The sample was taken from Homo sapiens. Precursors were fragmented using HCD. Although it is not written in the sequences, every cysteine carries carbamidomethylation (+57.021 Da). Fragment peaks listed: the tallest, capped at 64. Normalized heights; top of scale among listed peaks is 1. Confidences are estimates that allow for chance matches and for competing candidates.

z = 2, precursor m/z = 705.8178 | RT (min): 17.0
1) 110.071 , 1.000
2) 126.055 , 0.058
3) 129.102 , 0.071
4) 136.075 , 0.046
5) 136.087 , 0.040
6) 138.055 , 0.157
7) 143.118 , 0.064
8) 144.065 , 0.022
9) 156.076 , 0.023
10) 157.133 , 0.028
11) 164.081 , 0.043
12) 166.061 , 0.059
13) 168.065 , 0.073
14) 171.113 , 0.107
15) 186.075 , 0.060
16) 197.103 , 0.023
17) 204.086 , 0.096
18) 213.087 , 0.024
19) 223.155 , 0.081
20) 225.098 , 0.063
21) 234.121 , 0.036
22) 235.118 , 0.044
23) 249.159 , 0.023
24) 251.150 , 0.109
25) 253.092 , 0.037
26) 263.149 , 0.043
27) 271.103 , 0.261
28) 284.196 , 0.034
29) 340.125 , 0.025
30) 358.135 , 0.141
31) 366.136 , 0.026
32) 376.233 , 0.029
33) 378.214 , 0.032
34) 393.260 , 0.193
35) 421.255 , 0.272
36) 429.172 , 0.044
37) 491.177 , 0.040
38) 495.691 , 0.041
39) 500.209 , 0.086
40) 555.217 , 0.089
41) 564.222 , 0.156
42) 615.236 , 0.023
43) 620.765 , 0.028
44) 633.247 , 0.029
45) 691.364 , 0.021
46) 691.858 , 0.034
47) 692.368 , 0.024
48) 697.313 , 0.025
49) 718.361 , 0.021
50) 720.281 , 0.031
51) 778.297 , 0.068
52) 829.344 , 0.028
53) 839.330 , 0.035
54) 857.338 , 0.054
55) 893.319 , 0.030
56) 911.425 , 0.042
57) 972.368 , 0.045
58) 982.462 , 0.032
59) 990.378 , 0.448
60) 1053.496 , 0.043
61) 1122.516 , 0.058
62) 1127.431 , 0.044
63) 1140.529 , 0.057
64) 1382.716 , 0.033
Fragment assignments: 271.103 -> y2 +HD, 358.135 -> y3 +S, 429.172 -> y4 +A, 500.209 -> y5 +A, 615.236 -> y6 +D, 778.297 -> y7 +Y, 893.319 -> y8 +D, 990.378 -> y9 +P, 495.691 -> y9(2+), 1127.431 -> y10 +H, 564.222 -> y10(2+), 620.765 -> y11(2+) +I, 171.113 -> b2 +AV, 284.196 -> b3 +I, 421.255 -> b4 +H, 911.425 -> b8, 982.462 -> b9 +A, 1053.496 -> b10 +A, 1140.529 -> b11 +S, 253.092 -> y2-18, 340.125 -> y3-18, 972.368 -> y9-18, 555.217 -> y10-18(2+), 1122.516 -> b11-18, 143.118 -> a2, 393.260 -> a4, 197.103 -> SH-28 internal, 213.087 -> PD internal, 223.155 -> IH-28 internal, 225.098 -> SH internal, 235.118 -> HP internal, 251.150 -> IH internal, 491.177 -> PDYD internal, 633.247 -> PDYDAA internal, 110.071 -> imm(H), 136.075 -> imm(Y)
Rank 1: AVIHPDYDAASHD, 99%
Modifications: none | Calculated mass: 1409.6212 Da | Mass error: -0.1 ppm | Cleavages seen: 10 of 12 | Species: Homo sapiens | Residues whose order the peaks leave open: A1-V2, H12-D13